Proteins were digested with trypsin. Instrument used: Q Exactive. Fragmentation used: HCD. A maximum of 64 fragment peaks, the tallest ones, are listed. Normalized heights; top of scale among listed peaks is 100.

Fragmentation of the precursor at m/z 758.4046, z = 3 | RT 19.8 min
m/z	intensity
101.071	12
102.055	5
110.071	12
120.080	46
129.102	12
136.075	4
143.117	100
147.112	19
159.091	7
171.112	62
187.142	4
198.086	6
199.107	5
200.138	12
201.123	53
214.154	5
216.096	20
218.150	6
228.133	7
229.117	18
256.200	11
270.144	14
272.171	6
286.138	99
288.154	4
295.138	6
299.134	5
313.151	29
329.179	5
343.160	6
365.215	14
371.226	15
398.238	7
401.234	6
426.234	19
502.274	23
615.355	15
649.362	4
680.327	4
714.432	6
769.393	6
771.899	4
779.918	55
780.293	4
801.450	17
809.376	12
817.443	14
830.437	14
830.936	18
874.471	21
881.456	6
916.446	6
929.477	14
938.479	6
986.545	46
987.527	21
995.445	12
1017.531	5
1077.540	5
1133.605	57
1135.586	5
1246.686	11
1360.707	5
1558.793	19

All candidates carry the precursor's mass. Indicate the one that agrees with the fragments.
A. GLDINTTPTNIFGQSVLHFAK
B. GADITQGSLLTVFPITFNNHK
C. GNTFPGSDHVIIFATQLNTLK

A; GLDINTTPTNIFGQSVLHFAK. b and y ions matched in the spectrum: 15 for A, 1 for B and 1 for C.

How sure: 0.99
Peak annotations: Imm-Q 101.071, Imm-H 110.071, Imm-F 120.080, y1-H2O 129.102, a2 143.117, y1 147.112, b2 171.112, internal NT-H2O 198.086, internal TP 199.107, y2-H2O 200.138, y2-NH3 201.123, internal NT 216.096, y2 218.150, internal IN 228.133, internal LD 229.117, b3 286.138, internal PTN-H2O 295.138, internal PTN 313.151, internal INT 329.179, internal DIN 343.160, y3 365.215, y7²⁺ 401.234, internal PTNI 426.234, y4 502.274, y5 615.355, y6 714.432, y14²⁺ 779.918, y7 801.450, y15²⁺ 830.437, y15²⁺ M+1 830.936, y17-NH3²⁺ 929.477, y9 986.545, y10 1133.605, y11 1246.686